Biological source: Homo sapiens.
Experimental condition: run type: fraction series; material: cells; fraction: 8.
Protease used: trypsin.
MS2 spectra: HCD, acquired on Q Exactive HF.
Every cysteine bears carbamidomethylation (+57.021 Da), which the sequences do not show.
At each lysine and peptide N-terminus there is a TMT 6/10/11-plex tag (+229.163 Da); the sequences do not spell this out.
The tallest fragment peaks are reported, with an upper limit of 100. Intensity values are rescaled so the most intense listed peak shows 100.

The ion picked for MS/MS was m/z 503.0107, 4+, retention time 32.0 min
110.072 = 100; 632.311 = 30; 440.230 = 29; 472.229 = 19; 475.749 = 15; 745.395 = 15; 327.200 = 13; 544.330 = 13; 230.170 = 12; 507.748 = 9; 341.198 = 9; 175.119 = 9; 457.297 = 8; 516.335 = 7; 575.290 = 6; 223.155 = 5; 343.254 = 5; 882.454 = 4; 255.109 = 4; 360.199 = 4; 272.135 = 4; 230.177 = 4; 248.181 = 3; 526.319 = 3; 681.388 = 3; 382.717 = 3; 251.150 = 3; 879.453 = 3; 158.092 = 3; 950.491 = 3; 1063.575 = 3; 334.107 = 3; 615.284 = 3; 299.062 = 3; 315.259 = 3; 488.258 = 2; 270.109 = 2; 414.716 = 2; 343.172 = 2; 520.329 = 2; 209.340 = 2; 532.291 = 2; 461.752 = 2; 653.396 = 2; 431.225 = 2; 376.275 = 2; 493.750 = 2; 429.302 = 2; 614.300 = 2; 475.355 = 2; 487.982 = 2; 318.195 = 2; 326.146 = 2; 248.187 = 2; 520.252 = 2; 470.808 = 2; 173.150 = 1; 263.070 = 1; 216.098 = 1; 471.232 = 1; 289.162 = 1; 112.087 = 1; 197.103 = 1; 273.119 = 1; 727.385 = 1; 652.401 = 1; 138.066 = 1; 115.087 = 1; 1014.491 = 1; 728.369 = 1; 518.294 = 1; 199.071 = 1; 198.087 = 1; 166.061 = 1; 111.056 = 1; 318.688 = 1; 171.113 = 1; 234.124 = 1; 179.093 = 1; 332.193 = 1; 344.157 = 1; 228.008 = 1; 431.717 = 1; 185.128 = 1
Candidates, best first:
- LNSHM(+15.99)N(+0.98)ALHLGSQANR (99%)
Formula: C80[13C]4H138N27[15N]O27S | Precursor error: +1.3 ppm | Bond coverage: 15 of 15 | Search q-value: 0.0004 | Taxon: Homo sapiens | Order not fixed by the main ion series: none
Peak identities: 110.072 Imm-H, 112.087 Imm-R-NH3, 158.092 y1-NH3, 171.113 int(LG), 175.119 y1, 185.128 int(AL), 198.087 int(SQ-H2O), 216.098 int(SQ), 223.155 int(LH-CO), 230.170 cleaved tag, 251.150 int(LH), 255.109 int(GSQ-H2O), 263.070 int(M(+15.99)N(+0.98)), 272.135 y2-NH3, 273.119 int(GSQ), 289.162 y2, 315.259 a1, 332.193 b4-H2O²⁺, 334.107 int(M(+15.99)N(+0.98)A), 341.198 b4²⁺, 343.172 y3-NH3, 343.254 b1, 344.157 int(GSQA), 360.199 y3, 414.716 b5²⁺, 429.302 a2, 457.297 b2, 471.232 y4-NH3, 472.229 b6²⁺, 488.258 y4, 507.748 b7²⁺, 516.335 a3, 526.319 b3-H2O, 544.330 b3, 575.290 y5, 614.300 y6-H2O, 615.284 y6-NH3, 632.311 y6, 653.396 a4, 681.388 b4, 727.385 y7-H2O, 728.369 y7-NH3, 745.395 y7, 879.453 b6-CH4SO, 882.454 y8, 950.491 b7-CH4SO, 1014.491 b7, 1063.575 b8-CH4SO